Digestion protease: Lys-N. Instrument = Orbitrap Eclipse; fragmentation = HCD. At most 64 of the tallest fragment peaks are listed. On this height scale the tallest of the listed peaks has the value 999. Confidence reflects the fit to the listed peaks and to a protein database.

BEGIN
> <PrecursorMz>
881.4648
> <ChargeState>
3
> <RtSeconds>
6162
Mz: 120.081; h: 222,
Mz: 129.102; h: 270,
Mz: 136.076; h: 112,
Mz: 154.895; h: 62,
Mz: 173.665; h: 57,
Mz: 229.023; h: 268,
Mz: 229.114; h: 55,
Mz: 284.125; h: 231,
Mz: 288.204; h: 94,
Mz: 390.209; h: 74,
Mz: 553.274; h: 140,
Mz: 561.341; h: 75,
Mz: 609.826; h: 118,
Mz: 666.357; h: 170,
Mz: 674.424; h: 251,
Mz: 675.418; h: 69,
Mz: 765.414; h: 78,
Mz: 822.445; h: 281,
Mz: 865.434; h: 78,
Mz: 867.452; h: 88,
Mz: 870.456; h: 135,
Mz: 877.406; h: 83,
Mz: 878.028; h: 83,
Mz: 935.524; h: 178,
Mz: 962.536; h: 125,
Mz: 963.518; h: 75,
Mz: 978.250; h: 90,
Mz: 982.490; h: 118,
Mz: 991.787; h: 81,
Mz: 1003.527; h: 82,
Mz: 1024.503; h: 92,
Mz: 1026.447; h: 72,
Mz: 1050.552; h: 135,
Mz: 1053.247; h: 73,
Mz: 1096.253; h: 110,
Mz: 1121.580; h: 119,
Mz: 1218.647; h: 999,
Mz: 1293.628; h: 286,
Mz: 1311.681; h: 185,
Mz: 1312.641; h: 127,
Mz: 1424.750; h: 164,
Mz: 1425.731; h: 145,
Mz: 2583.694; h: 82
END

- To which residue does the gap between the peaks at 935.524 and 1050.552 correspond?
  Delta = 115.028; match: aspartate (D) (residue mass 115.027).

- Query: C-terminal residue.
  The residue is asparagine (N).

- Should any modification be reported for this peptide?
  None.

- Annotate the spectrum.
  120.081 -> immonium F, 136.076 -> immonium Y, 284.125 -> internal-PAD, 390.209 -> y3, 553.274 -> y4, 561.341 -> b5, 609.826 -> y11^2, 666.357 -> y5, 674.424 -> b6, 765.414 -> y6, 822.445 -> y7, 935.524 -> y8, 962.536 -> b10, 1050.552 -> y9, 1121.580 -> y10, 1218.647 -> y11, 1293.628 -> b13-H2O, 1311.681 -> b13, 1424.750 -> b14

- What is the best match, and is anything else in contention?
  KGVYIIGSSGFDSIPADLGVIYTRN (99%)

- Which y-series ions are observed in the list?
  y3, y4, y5, y6, y7, y8, y9, y10 and y11.

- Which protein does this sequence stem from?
  Saccharopine dehydrogenase-like oxidoreductase (SCCPDH, Q8NBX0), residues 144 to 168.